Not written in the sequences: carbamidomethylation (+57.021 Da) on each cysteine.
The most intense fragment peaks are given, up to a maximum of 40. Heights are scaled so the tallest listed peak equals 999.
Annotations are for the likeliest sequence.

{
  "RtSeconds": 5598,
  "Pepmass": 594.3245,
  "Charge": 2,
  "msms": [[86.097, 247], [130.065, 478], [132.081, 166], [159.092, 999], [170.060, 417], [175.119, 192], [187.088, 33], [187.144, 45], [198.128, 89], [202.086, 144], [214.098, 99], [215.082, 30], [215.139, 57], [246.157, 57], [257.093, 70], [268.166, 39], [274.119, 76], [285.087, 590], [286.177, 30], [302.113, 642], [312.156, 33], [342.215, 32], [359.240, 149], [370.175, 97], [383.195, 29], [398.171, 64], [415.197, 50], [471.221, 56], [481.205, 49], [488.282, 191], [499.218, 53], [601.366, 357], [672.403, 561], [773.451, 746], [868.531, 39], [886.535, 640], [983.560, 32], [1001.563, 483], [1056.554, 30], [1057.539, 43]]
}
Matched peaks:
175.119  y_1
246.157  y_2
359.240  y_3
488.282  y_4
601.366  y_5
672.403  y_6
773.451  y_7
886.535  y_8
1001.563  y_9
302.113  b_2
415.197  b_3
342.215  y_3-NH3
868.531  y_8-H2O
983.560  y_9-H2O
274.119  a_2
187.144  internal LT-CO
215.139  internal LT
268.166  internal LTA-H2O
286.177  internal LTA
86.097  imm L/I
159.092  imm W
Proposed peptide: WDLTALELAR, probability 99%
Elemental formula: C54H86N14O16
Precursor error: -0.1 ppm
Intensity explained: 69%
Backbone bonds with an ion: 9 of 9
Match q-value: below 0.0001
Source protein: Dihydrolipoyl dehydrogenase (lpdA, A0ACD4B9U1)
Residues: 430-439
Neutral mass: 1186.634 Da

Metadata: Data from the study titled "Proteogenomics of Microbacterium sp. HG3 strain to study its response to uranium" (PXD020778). The sample was sourced from Microbacterium sp. The sample: strain: HG3. Peptides were produced with trypsin as the protease. For these measurements the instrument was Q Exactive HF.